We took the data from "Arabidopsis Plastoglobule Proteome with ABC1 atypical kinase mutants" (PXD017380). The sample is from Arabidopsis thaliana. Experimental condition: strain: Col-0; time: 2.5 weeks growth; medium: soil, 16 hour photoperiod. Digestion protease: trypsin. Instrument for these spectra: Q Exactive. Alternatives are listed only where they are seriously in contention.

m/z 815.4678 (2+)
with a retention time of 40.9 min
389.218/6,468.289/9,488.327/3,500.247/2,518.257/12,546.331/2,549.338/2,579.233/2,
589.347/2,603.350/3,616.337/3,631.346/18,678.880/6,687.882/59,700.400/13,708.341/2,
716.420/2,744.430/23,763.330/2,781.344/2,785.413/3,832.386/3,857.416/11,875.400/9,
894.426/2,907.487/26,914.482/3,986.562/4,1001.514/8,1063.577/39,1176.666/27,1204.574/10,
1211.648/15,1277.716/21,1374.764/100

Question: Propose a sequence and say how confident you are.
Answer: AAIPTIK(+27.99)YLIENGAK - probable

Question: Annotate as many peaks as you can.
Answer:
| m/z | ion |
|---|---|
| 389.218 | y4 |
| 518.257 | y5 |
| 631.346 | y6 |
| 744.430 | y7 |
| 907.487 | y8 |
| 1063.577 | y9 |
| 1176.666 | y10 |
| 1277.716 | y11 |
| 1374.764 | y12 |
| 687.882 | y12++ |
| 500.247 | y5-H2O |
| 678.880 | y12-H2O++ |
| 549.338 | b6-H2O |
| 546.331 | IK(+27.99)YL internal |

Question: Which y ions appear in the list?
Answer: y4, y5, y6, y7, y8, y9, y10, y11 and y12.

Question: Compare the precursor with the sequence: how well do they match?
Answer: The m/z should be 815.4642 in theory, so the error is +4.5 ppm.

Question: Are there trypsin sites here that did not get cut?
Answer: Missed cleavages: none.